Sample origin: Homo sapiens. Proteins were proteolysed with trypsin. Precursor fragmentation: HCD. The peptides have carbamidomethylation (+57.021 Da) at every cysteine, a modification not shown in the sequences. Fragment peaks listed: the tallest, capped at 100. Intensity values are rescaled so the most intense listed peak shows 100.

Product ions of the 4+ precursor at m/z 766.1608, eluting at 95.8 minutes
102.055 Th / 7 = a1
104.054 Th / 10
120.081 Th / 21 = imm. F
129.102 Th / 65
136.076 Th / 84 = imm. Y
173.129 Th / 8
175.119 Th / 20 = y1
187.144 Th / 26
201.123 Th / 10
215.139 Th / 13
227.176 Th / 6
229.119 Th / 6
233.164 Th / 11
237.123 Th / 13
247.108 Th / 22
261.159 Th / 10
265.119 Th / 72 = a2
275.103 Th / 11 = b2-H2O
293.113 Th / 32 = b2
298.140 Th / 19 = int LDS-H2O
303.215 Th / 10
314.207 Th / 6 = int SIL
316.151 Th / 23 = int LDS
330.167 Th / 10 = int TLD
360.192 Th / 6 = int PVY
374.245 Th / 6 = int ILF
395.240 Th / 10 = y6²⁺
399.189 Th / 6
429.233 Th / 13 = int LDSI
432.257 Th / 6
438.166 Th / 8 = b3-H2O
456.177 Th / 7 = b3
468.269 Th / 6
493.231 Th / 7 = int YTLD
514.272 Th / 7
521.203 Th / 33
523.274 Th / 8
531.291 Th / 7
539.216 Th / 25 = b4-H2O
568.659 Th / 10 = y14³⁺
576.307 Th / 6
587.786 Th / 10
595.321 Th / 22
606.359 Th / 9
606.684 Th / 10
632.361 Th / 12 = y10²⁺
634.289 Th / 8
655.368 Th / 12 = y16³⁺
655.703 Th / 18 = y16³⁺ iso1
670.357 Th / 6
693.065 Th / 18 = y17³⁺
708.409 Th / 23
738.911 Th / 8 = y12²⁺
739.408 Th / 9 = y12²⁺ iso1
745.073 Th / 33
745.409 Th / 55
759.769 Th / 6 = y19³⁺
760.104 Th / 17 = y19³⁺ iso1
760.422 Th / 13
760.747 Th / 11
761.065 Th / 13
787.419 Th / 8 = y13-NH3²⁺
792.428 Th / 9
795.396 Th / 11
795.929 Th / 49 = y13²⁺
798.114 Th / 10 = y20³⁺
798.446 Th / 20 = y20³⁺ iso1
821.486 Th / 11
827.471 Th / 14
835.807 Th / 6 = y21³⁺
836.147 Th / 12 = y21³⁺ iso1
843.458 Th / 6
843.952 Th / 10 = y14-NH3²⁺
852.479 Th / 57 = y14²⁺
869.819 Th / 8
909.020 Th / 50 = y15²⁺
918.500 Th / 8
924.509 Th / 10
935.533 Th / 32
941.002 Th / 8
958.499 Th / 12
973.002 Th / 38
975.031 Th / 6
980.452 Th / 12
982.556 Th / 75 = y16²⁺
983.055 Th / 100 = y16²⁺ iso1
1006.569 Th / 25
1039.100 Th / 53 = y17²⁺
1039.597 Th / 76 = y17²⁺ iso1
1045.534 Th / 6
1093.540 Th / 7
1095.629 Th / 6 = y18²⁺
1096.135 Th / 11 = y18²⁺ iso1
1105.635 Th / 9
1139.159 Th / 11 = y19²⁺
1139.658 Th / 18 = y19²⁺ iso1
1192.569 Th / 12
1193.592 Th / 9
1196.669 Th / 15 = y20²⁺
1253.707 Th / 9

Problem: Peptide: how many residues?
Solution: The peptide is 25 residues long.

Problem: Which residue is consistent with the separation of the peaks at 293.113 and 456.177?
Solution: Gap of 163.064 observed, consistent with residue mass 163.063 for tyrosine (Y).

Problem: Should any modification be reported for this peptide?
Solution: None to report.

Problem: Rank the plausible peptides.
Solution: {"EYYTLDSILFLLNNVHLSHPVYVRR": "firm"}

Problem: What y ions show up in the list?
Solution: y1, y6, y10, y12, y13, y14, y15, y16, y17, y18, y19, y20 and y21.

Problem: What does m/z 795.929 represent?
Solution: Ion y13²⁺ is the peak at m/z 795.929: the last 13 residues (NNVHLSHPVYVRR), charge 2+.

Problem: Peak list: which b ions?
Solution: b2 and b3.

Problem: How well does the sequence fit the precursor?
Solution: Since the calculated m/z is 766.1619, the error works out to -1.4 ppm.